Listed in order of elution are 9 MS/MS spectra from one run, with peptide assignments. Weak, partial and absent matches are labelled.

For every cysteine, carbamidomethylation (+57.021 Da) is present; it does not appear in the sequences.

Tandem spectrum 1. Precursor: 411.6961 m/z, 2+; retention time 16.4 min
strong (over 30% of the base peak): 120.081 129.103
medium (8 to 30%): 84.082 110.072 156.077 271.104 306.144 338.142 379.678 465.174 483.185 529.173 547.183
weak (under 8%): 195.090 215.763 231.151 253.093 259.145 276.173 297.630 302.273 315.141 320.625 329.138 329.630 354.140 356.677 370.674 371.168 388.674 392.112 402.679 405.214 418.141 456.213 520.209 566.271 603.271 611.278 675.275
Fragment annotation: b4-NH3 = 354.140, b4 = 371.168, y6 = 566.271
Candidate: QQGGGGYR 40%

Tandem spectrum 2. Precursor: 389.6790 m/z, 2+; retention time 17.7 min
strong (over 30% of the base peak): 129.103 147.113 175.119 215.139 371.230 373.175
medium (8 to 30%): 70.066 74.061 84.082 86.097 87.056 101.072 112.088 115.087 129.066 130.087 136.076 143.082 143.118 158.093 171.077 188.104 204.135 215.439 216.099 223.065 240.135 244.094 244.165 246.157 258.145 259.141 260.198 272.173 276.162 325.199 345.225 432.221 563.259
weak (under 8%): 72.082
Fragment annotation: immonium T = 74.061, a1 = 87.056, immonium R-NH3 = 112.088, y1-NH3 = 158.093, y1 = 175.119, a2 = 188.104, b2 = 216.099, y2 = 246.157, y4 = 432.221, y5 = 563.259
Candidate: NTMGEAR 70%

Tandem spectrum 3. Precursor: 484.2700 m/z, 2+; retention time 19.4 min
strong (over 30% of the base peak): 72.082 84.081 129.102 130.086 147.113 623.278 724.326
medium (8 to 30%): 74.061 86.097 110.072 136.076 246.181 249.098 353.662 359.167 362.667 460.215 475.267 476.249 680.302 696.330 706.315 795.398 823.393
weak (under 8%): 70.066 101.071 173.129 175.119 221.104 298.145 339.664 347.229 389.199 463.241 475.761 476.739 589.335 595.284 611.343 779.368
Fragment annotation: immonium K-NH3 = 84.081, immonium L/I = 86.097, a1 = 101.071, immonium H = 110.072, y1-H2O = 129.102, y1-NH3 = 130.086, y1 = 147.113, b2-NH3 = 249.098, prec-H2O 2+ = 475.267, prec-NH3 2+ = 475.761, y5 = 589.335
Candidate: QHISNLQK 45%
Another precursor seems to contribute: RSDTYTVK, 2+, precursor 485.25. Ions: y2 = 246.181, y3 = 347.229, b3 = 359.167, b4 = 460.215, y5 = 611.343, b5 = 623.278, b6 = 724.326, b7 = 823.393

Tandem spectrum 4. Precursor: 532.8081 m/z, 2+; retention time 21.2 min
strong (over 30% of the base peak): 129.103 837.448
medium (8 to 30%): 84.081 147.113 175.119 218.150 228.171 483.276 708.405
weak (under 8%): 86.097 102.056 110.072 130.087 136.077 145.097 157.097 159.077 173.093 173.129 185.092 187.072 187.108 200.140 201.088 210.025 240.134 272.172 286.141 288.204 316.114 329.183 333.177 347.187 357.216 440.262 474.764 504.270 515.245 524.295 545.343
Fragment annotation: immonium K-NH3 = 84.081, immonium L/I = 86.097, immonium E = 102.056, immonium Y = 136.077, y1 = 175.119, b2 = 228.171, b3 = 357.216, y7-NH3 2+ = 474.764, y7 2+ = 483.276, prec-NH3 2+ = 524.295, y4 = 545.343, y5 = 708.405, y6 = 837.448
Candidate: VKEYELKR 90%

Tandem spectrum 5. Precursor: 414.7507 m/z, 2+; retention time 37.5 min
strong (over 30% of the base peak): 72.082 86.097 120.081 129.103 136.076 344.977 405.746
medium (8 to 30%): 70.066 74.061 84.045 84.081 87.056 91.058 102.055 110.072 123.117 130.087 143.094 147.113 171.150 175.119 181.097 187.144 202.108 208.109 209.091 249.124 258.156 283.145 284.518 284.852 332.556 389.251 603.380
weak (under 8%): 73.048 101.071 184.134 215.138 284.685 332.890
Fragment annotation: no assignments
Candidate: unassigned

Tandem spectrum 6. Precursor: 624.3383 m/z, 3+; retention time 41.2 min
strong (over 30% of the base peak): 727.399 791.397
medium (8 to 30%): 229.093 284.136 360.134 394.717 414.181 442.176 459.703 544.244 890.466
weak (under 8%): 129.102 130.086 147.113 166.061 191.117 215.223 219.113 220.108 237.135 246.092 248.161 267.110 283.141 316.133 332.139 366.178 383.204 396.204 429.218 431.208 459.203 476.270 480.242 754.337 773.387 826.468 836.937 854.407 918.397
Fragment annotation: y16 2+ = 836.937
Candidate: VVAGDRLSDGEALKEVGR 60% / VKQYKNPHTGEVIETK 5%
Another precursor seems to contribute: GGNMVPAM[Oxidation]IDTK, 2+, precursor 625.30. Ions: y1 = 147.113, b3 = 229.093, y2 = 248.161, b4 = 360.134, b5 = 459.203, y4 = 476.270, y7 = 791.397, y8 = 890.466

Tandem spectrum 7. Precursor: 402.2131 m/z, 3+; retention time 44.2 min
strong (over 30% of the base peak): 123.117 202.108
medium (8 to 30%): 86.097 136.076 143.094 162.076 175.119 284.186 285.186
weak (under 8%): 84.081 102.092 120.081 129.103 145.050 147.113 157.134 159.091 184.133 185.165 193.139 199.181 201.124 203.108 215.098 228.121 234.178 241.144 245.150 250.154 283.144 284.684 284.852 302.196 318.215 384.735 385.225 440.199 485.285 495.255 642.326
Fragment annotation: no assignments
Candidate: not identified

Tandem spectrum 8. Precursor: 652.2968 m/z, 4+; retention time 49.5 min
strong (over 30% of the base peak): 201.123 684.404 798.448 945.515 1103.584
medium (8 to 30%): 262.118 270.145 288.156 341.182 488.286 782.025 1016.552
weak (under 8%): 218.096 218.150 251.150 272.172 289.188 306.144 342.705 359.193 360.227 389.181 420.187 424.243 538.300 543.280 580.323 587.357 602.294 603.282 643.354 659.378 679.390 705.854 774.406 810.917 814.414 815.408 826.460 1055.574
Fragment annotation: no assignments
Candidate: unassigned

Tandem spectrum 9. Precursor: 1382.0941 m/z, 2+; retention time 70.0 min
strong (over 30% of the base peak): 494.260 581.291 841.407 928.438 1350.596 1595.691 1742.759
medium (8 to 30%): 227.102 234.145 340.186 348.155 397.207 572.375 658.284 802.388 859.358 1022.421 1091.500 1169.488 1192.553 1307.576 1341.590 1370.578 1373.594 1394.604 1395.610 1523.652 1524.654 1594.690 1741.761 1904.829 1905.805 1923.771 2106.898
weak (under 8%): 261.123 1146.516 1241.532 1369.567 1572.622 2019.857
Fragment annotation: no assignments
Candidate: no reliable match

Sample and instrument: The sample derives from Ectocarpus siliculosus. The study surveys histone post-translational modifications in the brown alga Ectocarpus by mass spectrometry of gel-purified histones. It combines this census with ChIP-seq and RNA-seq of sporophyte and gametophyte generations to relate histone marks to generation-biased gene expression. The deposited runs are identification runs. Sample details: strain: Ec32; material: histones from isolated nuclei; extract: acid-extracted histones, SDS-PAGE gel band, protease digest. Peptides were generated by digestion with trypsin. Spectra were acquired by HCD fragmentation; the instrument was Q Exactive HF-X.